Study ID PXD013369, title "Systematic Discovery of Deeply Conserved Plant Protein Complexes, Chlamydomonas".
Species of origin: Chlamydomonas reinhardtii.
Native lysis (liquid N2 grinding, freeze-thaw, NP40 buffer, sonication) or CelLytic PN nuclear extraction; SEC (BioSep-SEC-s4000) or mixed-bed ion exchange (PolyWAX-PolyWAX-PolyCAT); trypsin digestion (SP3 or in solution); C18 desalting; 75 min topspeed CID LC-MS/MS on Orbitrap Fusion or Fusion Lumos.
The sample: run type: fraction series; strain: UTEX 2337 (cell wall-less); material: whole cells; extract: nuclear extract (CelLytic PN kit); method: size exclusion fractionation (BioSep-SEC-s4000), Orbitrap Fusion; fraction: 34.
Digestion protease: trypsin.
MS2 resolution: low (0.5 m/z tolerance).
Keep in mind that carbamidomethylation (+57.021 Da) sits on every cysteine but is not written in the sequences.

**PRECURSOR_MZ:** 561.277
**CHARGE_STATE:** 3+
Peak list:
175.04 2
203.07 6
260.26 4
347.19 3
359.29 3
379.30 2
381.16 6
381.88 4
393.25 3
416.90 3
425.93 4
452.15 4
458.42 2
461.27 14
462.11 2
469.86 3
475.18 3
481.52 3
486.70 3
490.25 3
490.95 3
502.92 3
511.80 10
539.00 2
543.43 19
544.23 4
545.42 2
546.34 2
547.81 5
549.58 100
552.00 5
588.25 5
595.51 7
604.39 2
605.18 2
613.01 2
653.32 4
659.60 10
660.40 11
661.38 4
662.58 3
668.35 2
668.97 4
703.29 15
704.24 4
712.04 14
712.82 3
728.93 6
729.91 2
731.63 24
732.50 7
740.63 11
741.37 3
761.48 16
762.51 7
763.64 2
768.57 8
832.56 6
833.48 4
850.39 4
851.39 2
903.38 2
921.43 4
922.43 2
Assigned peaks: 260.26 y(2) +LK | 359.29 y(3) +V | 458.42 y(4) +V | 660.40 y(6) +DS | 761.48 y(7) +T | 832.56 y(8) +A | 490.25 y(9)^2 +F | 547.81 y(10)^2 +D | 668.35 y(13)^2 +GAI | 740.63 y(15)^2 +GS | 203.07 b(2) +DS | 347.19 b(4) +GS | 475.18 b(6) +GA | 588.25 b(7) +I | 703.29 b(8) +D | 850.39 b(9) +F | 921.43 b(10) +A | 461.27 b(10)^2 | 511.80 b(11)^2 +T | 659.60 y(13)-18^2 | 731.63 y(15)-18^2 | 903.38 b(10)-18 | 175.04 a(2) | 712.04 y(14)^2 or b(15)^2 | 661.38 y(6) 13C | 704.24 b(8) 13C | 762.51 y(7) 13C | 833.48 y(8) 13C | 851.39 b(9) 13C | 922.43 b(10) 13C
Possible sequences:
1. DSGSGAIDFATDSVVLK (confidence 99%)
Calculated monoisotopic mass: 1680.8206 Da; Matched intensity: 46%; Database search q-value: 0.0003; Protein match: Uncharacterized protein (CHLRE_09g406600v5, A8J7S1); Taxon: Chlamydomonas reinhardtii; Order not fixed by the main ion series: D1-S2, G3-S4, G5-A6, D12-S13, L16-K17